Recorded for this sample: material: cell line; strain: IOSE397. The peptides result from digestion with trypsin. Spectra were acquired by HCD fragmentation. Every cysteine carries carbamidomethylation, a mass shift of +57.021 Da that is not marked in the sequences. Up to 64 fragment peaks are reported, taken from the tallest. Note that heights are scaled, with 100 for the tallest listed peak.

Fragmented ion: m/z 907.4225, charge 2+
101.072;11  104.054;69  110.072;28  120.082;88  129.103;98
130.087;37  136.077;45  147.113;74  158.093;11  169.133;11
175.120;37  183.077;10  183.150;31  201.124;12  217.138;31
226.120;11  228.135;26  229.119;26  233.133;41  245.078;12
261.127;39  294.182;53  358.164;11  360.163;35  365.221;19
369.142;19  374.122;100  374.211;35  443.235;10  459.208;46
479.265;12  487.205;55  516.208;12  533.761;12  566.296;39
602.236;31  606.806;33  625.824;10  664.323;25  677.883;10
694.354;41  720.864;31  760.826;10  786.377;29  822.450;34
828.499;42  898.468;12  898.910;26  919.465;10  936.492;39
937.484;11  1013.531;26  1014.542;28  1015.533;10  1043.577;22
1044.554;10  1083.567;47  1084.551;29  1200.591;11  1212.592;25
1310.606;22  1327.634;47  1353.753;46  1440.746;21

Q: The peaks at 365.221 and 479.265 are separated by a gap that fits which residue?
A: A gap of 114.044 fits asparagine (N), residue mass 114.043.

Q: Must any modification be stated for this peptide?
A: Yes. Modification entry: cyclisation to pyroglutamate on the N-terminus.

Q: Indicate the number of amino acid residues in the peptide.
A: Length: 15 residues.

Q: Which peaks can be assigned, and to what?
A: 147.113 = y1 | 294.182 = y2 | 365.221 = y3 | 479.265 = y4 | 566.296 = y5 | 694.354 = y6 | 822.450 = y7 | 936.492 = y8 | 1083.567 = y9 | 1212.592 = y10 | 606.806 = y10++ | 1327.634 = y11 | 664.323 = y11++ | 720.864 = y12++ | 786.377 = y13++ | 374.122 = b3 | 487.205 = b4 | 602.236 = b5 | 760.826 = b13++ | 129.103 = y1-H2O | 130.087 = y1-NH3 | 919.465 = y8-NH3 | 1310.606 = y11-NH3 | 459.208 = a4 | 898.910 = p-NH3++ | 201.124 = int. ID-CO | 229.119 = int. ID | 245.078 = int. DE | 358.164 = int. IDE | 360.163 = int. MID | 101.072 = imm Q | 104.054 = imm M | 120.082 = imm F

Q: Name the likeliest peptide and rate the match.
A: (-17.03)-QMMIDEFNKQSNAFK
Reliability: 99%

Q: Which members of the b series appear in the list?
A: b3, b4, b5 and b13.

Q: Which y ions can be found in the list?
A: y1, y2, y3, y4, y5, y6, y7, y8, y9, y10, y11, y12 and y13.

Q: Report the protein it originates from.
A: Kinesin-like protein KIF23 (KIF23, Q02241), residues 509 to 523.

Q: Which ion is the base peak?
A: The peak at m/z 374.122 comes from b3, that is, the first 3 residues (QMM), charge 1+.